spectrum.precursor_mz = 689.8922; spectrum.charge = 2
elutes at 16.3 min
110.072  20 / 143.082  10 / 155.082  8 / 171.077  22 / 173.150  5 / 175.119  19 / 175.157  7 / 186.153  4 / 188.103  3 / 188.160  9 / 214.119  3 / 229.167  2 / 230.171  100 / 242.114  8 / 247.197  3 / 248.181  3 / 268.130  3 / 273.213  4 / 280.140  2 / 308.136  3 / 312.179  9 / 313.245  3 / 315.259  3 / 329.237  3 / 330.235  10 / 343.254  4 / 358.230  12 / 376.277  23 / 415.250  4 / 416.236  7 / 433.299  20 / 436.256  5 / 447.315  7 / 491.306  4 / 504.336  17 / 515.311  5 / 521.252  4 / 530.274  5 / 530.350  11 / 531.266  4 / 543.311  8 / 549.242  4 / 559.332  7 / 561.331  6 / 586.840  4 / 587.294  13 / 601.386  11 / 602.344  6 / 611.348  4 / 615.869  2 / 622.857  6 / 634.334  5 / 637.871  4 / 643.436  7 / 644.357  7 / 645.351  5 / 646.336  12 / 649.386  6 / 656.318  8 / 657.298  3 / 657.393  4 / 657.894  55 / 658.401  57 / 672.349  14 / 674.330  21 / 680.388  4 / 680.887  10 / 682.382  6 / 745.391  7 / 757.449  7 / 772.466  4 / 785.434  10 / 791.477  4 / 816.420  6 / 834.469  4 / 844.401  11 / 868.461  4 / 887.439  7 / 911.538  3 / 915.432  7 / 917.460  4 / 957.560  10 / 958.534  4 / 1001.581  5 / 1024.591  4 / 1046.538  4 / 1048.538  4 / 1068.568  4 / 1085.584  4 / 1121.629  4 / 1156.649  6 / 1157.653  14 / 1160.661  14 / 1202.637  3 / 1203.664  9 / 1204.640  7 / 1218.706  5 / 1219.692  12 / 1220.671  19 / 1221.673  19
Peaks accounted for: 376.28 = y1 +K[+229.1629]; 447.32 = y2 +A; 358.23 = b1 +[+229.1629]-Q; 415.25 = b2 +G; 543.31 = b3 +Q; 672.35 = b4 +E; 785.43 = b5 +L; 530.35 = y3-CH4SO; 643.44 = y4-CH4SO; 957.56 = y7-CH4SO; 330.24 = a1; 515.31 = a3; 644.36 = a4; 657.89 = p-CH4SO^2; 680.89 = p-H2O^2; 230.17 = cleaved tag; 658.40 = p-CH4SO^2+i
Suggested sequence: [+229.1629]-QGQELM[+15.9949]AK[+229.1629]
Estimated confidence: 90%
Next best: -
Calculated mass: 1377.7692 Da
Mass error: +0.5 ppm
Explained intensity: 38%
Protein match: GDH/6PGL endoplasmic bifunctional protein (H6PD, O95479)
Protein's organism: Homo sapiens
Measured neutral mass: 1377.770 Da
Stretches of unproven order: none

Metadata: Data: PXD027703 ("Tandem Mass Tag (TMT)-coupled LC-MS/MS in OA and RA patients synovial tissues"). The sample was obtained from Homo sapiens. Conditions of this sample: run type: fraction series; material: synovial tissue; mixed groups: rheumatoid arthritis pools and osteoarthritis pools; extract: high pH reversed-phase peptide fraction. The digesting enzyme was trypsin. Instrument = Q Exactive; fragmentation = HCD.